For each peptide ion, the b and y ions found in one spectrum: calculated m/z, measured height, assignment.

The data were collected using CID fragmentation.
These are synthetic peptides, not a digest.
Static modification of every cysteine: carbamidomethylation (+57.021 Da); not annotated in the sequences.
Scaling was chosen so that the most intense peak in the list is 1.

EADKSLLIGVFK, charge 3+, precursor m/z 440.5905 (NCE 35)
147.113 (0.032) (y1)
197.128 (0.027) (y3^2+)
201.087 (0.060) (b2)
225.639 (0.049) (y4^2+)
266.124 (0.016) (b5^2+)
282.181 (0.551) (y5^2+)
294.181 (0.095) (y2)
316.114 (0.011) (b3)
322.666 (0.028) (b6^2+)
338.723 (0.313) (y6^2+)
379.208 (0.063) (b7^2+)
393.250 (0.128) (y3)
395.265 (0.136) (y7^2+)
435.750 (0.002) (b8^2+)
444.209 (0.014) (b4)
450.271 (1.000) (y4)
464.261 (0.023) (b9^2+)
502.829 (0.019) (y9^2+)
531.241 (0.313) (b5)
560.342 (0.385) (y10^2+)
563.355 (0.664) (y5)
587.329 (0.077) (b11^2+)
644.325 (0.003) (b6)
676.439 (0.326) (y6)
757.409 (0.035) (b7)
870.493 (0.002) (b8)

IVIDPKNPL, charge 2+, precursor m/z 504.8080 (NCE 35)
213.160 (0.493) (b2)
229.155 (0.198) (y2)
236.150 (0.001) (y4^2+)
284.676 (0.059) (y5^2+)
326.244 (0.120) (b3)
333.713 (0.004) (b6^2+)
342.190 (0.008) (y6^2+)
343.198 (0.022) (y3)
398.732 (0.209) (y7^2+)
439.261 (0.281) (b8^2+)
441.271 (0.271) (b4)
448.266 (0.065) (y8^2+)
471.293 (0.020) (y4)
538.324 (0.006) (b5)
568.345 (0.546) (y5)
666.419 (0.054) (b6)
683.372 (0.326) (y6)
780.461 (0.250) (b7)
796.456 (1.000) (y7)
877.514 (0.037) (b8)
895.525 (0.025) (y8)

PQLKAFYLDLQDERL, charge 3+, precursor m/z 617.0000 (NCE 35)
209.126 (0.001) (y3^2+)
226.119 (0.080) (b2)
234.152 (0.001) (b4^2+)
288.203 (0.075) (y2)
330.669 (0.061) (y5^2+)
339.203 (0.078) (b3)
343.205 (0.017) (b6^2+)
387.211 (0.105) (y6^2+)
417.246 (0.514) (y3)
424.737 (0.100) (b7^2+)
444.725 (0.063) (y7^2+)
467.298 (0.509) (b4)
481.279 (0.252) (b8^2+)
501.267 (0.054) (y8^2+)
532.273 (0.589) (y4)
538.792 (0.569) (b9^2+)
582.798 (0.051) (y9^2+)
595.334 (0.405) (b10^2+)
656.333 (0.011) (y10^2+)
659.364 (0.128) (b11^2+)
660.331 (1.000) (y5)
685.403 (0.097) (b6)
691.851 (0.007) (y11^2+)
716.877 (0.600) (b12^2+)
755.899 (0.072) (y12^2+)
773.415 (0.339) (y6)
781.398 (0.045) (b13^2+)
812.441 (0.365) (y13^2+)
848.466 (0.133) (b7)
859.449 (0.119) (b14^2+)
876.470 (0.073) (y14^2+)
888.442 (0.485) (y7)
961.551 (0.134) (b8)
1001.526 (0.086) (y8)
1076.578 (0.151) (b9)
1164.589 (0.019) (y9)
1189.662 (0.051) (b10)
1311.658 (0.004) (y10)
1317.720 (0.001) (b11)
1382.695 (0.004) (y11)

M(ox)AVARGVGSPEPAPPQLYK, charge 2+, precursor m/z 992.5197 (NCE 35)
310.176 (0.021) (y2)
318.148 (0.009) (b3)
389.185 (0.005) (b4)
423.219 (0.035) (b9^2+)
423.260 (0.035) (y3)
536.266 (0.004) (b11^2+)
545.286 (0.035) (b5)
551.319 (0.013) (y4)
570.308 (0.001) (y10^2+)
584.793 (0.006) (b12^2+)
602.308 (0.012) (b6)
613.824 (0.009) (y11^2+)
620.311 (0.015) (b13^2+)
642.335 (0.004) (y12^2+)
648.372 (0.083) (y5)
668.838 (0.015) (b14^2+)
701.376 (0.099) (b7)
717.364 (0.016) (b15^2+)
720.380 (0.002) (y14^2+)
745.424 (0.943) (y6)
758.398 (0.048) (b8)
781.393 (0.112) (b16^2+)
798.431 (0.035) (y15^2+)
816.461 (0.027) (y7)
833.949 (0.037) (y16^2+)
837.935 (0.122) (b17^2+)
845.430 (0.151) (b9)
883.483 (0.048) (y17^2+)
913.514 (0.482) (y8)
919.467 (0.125) (b18^2+)
942.483 (0.035) (b10)
1042.557 (0.012) (y9)
1071.525 (0.461) (b11)
1139.609 (0.246) (y10)
1168.578 (0.013) (b12)
1226.642 (0.067) (y11)
1239.615 (1.000) (b13)
1283.663 (0.165) (y12)
1336.668 (0.043) (b14)
1382.731 (0.023) (y13)
1433.721 (0.001) (b15)
1439.753 (0.109) (y14)
1561.779 (0.061) (b16)
1595.854 (0.015) (y15)
1666.891 (0.024) (y16)
1674.863 (0.074) (b17)
1836.997 (0.001) (y18)
1837.927 (0.021) (b18)

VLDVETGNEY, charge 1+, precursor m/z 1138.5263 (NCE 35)
328.187 (0.007) (b3)
425.167 (0.011) (y3)
427.255 (0.021) (b4)
482.188 (0.017) (y4)
556.298 (0.064) (b5)
583.236 (0.291) (y5)
657.345 (0.082) (b6)
712.278 (0.227) (y6)
714.367 (0.070) (b7)
811.347 (0.340) (y7)
828.410 (0.185) (b8)
926.374 (0.039) (y8)
957.452 (1.000) (b9)
1039.458 (0.005) (y9)

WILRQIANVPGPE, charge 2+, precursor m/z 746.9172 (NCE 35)
245.113 (0.119) (y2)
300.171 (0.007) (b2)
302.135 (0.030) (y3)
399.187 (0.625) (y4)
405.753 (0.002) (b6^2+)
413.255 (0.003) (b3)
441.271 (0.002) (b7^2+)
498.256 (0.113) (y5)
498.293 (0.113) (b8^2+)
540.793 (0.005) (y10^2+)
547.827 (0.026) (b9^2+)
569.356 (0.018) (b4)
596.353 (0.041) (b10^2+)
597.336 (0.021) (y11^2+)
612.299 (0.026) (y6)
624.864 (0.021) (b11^2+)
673.391 (0.215) (b12^2+)
683.336 (0.100) (y7)
697.414 (0.038) (b5)
796.420 (0.016) (y8)
810.498 (0.085) (b6)
881.536 (0.065) (b7)
924.479 (0.007) (y9)
995.578 (0.133) (b8)
1080.580 (0.013) (y10)
1094.647 (1.000) (b9)
1191.700 (0.002) (b10)
1193.664 (0.015) (y11)
1248.721 (0.048) (b11)
1345.774 (0.007) (b12)